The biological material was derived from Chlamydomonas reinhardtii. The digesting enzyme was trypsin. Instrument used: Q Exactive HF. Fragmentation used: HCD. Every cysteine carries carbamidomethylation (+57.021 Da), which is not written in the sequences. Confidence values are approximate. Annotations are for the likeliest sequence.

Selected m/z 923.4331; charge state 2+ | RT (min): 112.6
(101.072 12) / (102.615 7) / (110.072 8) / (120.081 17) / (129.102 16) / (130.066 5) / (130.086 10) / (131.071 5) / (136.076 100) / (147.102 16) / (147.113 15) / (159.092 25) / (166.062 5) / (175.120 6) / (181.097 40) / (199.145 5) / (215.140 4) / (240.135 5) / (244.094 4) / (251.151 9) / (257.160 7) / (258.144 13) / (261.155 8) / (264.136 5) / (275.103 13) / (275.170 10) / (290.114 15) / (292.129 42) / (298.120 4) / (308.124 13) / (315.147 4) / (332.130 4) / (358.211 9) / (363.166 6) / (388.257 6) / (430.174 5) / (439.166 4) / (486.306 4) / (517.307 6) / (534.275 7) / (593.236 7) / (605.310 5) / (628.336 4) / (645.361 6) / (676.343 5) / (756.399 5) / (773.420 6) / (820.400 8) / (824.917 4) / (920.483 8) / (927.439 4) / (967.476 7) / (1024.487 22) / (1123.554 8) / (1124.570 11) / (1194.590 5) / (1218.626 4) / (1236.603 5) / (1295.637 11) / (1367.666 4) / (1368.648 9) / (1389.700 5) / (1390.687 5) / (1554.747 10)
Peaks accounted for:
ion	m/z
y1	147.113
y2	275.170
y3	388.257
y4	517.307
y5	645.361
y6	773.420
y7	920.483
y8^2	534.275
y9	1124.570
y11	1367.666
b2	292.129
b4	593.236
y1-H2O	129.102
y1-NH3	130.086
y2-H2O	257.160
y2-NH3	258.144
y5-NH3	628.336
y6-NH3	756.399
b2-NH3	275.103
a2	264.136
internal DQ	244.094
internal QW	315.147
internal QWD	430.174
Q immonium	101.072
F immonium	120.081
Y immonium	136.076
W immonium	159.092
Top candidate: YQWDQGFFQQEIQK as its M+1 isotope
Estimated confidence: 0.70
Next best: YQWDQ[Deamidated]GFFQQEIQK (0.20)
From protein: Photosystem II CP47 reaction center protein (psbB, P37255)
Taxon: Chlamydomonas reinhardtii